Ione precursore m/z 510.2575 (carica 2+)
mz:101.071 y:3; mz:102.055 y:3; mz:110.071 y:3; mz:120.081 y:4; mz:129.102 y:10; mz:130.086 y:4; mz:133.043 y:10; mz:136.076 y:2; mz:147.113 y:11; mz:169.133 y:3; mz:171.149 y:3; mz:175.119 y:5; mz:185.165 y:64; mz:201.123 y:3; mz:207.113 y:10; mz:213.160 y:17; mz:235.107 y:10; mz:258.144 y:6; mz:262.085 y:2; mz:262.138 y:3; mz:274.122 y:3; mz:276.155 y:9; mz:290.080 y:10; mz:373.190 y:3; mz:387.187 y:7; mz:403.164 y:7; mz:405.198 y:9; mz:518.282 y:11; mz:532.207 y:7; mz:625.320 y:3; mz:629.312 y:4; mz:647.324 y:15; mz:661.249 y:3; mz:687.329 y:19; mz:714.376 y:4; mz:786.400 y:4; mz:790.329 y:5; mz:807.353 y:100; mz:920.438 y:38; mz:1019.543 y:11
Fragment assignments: 807.35 [y6]; 185.17 [a2]; 920.44 [y7]; 213.16 [b2]; 647.32 [y5]; 518.28 [y4]; 147.11 [y1]; 290.08 [internal-C(+57.02)E]; 133.04 [Imm-C(cam)]; 129.10 [y1-H2O]; 405.20 [y3]; 276.16 [y2]; 532.21 [internal-C(+57.02)EIE]; 387.19 [y3-H2O]; 403.16 [internal-LC(+57.02)E]; 258.14 [y2-H2O]; 790.33 [y6-NH3]; 130.09 [y1-NH3]; 629.31 [y5-H2O]; 102.06 [Imm-E]; 373.19 [b3]; 274.12 [internal-LC(+57.02)]; 262.09 [internal-C(+57.02)E-CO]
Hits:
1) VLC(+57.02)EIEEK [0.99]
Elemental formula: C43H74N10O16S | Calculated mass: 1018.5005 Da | Share of listed intensity explained: 79% | Observed mass: 1018.500 Da | Residues the ladder does not order: none

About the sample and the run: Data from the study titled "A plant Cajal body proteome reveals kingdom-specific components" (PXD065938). Sample from Nicotiana benthamiana. Protein cleavage by trypsin. Note that fragments of known charge are reported as if singly charged.